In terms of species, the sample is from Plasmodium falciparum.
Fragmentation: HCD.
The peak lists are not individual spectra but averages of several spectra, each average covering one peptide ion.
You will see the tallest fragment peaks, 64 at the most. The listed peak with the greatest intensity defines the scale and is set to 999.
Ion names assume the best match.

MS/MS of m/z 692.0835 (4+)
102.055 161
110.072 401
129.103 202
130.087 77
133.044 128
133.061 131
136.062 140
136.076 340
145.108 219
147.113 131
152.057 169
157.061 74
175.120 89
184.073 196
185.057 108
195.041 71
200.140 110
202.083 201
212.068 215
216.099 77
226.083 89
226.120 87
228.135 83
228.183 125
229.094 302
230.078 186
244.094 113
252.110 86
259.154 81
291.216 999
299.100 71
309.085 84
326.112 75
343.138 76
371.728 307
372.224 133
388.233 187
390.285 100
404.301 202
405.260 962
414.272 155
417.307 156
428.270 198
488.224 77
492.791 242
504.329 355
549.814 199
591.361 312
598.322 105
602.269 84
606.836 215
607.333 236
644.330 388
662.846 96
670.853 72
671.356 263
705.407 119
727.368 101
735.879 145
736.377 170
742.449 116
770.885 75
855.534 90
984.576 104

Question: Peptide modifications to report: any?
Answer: Yes, this peptide has an iTRAQ 4-plex tag on the N-terminus, an iTRAQ 4-plex tag on K1, carbamidomethylation on C13 and an iTRAQ 4-plex tag on K20.

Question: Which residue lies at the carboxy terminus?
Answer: Lysine [K].

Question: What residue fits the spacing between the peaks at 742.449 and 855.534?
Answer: The observed gap, 113.085, agrees with the residue mass of leucine or isoleucine (L/I), 113.084.

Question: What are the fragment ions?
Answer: 291.216 is y1 | 405.260 is y2 | 504.329 is y3 | 591.361 is y4 | 371.728 is b4++ | 229.094 is int NN | 671.356 is b9++ | 492.791 is b6++ | 607.333 is b8++ 13C | 145.108 is whole tag | 606.836 is b8++ | 202.083 is int SN | 549.814 is b7++ | 428.270 is b5++ | 184.073 is int SN-H2O | 388.233 is y2-NH3 | 230.078 is int DN | 736.377 is b10++ 13C | 102.055 is immonium E | 417.307 is b1 | 735.879 is b10++ | 372.224 is b4++ 13C | 133.044 is immonium C(cam) | 705.407 is y5 | 742.449 is b4 | 244.094 is int EN | 200.140 is int NI-CO | 598.322 is b8-NH3++ | 984.576 is b6 | 727.368 is b10-NH3++ | 662.846 is b9-NH3++ | 855.534 is b5 | 226.083 is int EN-H2O | 228.135 is int NI | 216.099 is int EN-CO | 770.885 is b11-NH3++

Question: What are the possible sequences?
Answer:
1. (itraq4)-K(itraq4)PNNIENNEESNC(cam)DNNSVNK(itraq4) 0.99

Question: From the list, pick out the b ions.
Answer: b1, b4, b5, b6, b7, b8, b9 and b10.